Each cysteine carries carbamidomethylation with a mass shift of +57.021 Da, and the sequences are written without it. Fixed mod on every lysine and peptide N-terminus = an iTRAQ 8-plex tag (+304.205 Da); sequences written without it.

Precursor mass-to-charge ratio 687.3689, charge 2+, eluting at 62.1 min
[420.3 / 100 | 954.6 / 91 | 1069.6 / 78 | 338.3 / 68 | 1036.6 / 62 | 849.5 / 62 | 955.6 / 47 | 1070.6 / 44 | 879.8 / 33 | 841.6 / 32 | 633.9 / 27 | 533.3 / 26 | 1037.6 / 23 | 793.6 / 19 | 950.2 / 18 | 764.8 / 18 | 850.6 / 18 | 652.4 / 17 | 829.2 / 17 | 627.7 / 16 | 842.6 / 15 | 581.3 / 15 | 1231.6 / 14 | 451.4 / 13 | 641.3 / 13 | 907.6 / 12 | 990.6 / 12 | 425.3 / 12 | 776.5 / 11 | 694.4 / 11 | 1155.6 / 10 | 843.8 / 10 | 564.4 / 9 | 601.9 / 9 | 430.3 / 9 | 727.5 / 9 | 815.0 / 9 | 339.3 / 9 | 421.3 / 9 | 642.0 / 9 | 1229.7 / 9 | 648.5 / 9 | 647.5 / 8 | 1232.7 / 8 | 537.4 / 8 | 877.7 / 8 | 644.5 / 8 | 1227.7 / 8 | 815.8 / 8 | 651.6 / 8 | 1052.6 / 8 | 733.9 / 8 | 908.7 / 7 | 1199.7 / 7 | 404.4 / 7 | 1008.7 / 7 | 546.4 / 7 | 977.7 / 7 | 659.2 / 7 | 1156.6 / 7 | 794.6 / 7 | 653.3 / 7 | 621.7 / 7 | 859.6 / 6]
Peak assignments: 338.3 [y2]; 581.3 [y4]; 694.4 [y5]; 841.6 [y6]; 954.6 [y7]; 420.3 [b1]; 533.3 [b2]; 793.6 [b4]; 907.6 [b5]; 1036.6 [b6]; 1199.7 [b7]; 564.4 [y4-NH3]; 652.4 [a3]; 1008.7 [a6]; 794.6 [b4 isotope]; 842.6 [y6 isotope]; 908.7 [b5 isotope]; 955.6 [y7 isotope]; 1037.6 [b6 isotope]
Call: DLFINEYR
Reliability: 0.99
Lower-ranked matches: none
Mods: only the fixed ones | Molecular formula: C56[13C]7H96N15[15N]O18 | Precursor mass error: -4.5 ppm | Cleavages seen: 7 of 7 | Protein match: Anaphase-promoting complex subunit 2 (Anapc2, F7EWF8) | Observed mass: 1372.723 Da

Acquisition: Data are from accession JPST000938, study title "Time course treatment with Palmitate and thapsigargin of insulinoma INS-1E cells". The sample derives from Rattus rattus. Sample conditions: material: INS-1E insulinoma cells; strain: INS-1E. Proteolytic enzyme: trypsin. Which instrument and fragmentation? LTQ Orbitrap Velos and CID. Low-resolution MS/MS; allow 0.5 m/z on fragment masses.